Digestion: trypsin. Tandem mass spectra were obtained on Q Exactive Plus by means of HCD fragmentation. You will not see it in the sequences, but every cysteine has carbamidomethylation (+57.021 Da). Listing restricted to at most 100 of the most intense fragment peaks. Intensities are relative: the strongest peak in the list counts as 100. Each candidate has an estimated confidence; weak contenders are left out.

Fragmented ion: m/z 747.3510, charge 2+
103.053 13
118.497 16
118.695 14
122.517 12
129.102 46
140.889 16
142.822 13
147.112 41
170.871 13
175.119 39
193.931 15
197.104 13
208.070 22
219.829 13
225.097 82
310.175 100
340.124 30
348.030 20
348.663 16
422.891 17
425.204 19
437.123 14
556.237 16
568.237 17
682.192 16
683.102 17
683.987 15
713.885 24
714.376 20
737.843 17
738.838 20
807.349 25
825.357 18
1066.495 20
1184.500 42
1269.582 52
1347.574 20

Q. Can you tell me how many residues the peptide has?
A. It has 12 residues.

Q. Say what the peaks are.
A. {"147.11": "y1 +K", "310.18": "y2 +Y", "425.20": "y3 +D", "556.24": "y4 +M", "1269.58": "y10", "225.10": "b2 +SH", "340.12": "b3 +D", "568.24": "b5 +LD", "348.66": "b6++ +K", "825.36": "b7 +E", "1184.50": "b10 +IMD", "1347.57": "b11 +Y", "129.10": "y1-H2O", "807.35": "b7-H2O", "197.10": "a2", "738.84": "precursor-NH3++"}

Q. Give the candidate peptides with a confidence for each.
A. SHDLDKEIMDYK (confidence 0.99)

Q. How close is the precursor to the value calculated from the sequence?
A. The calculated value is m/z 747.3507, and the resulting error is +0.4 ppm.

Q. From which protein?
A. Uncharacterized protein (AXG93_48s1110, A0A176VWI1), residues 607 to 618; it is shared, with other genes numbering 1.

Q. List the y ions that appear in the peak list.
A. y1, y2, y3, y4 and y10.

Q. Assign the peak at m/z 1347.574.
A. m/z 1347.574 is due to b11, that is, the first 11 residues (SHDLDKEIMDY), charge 1+.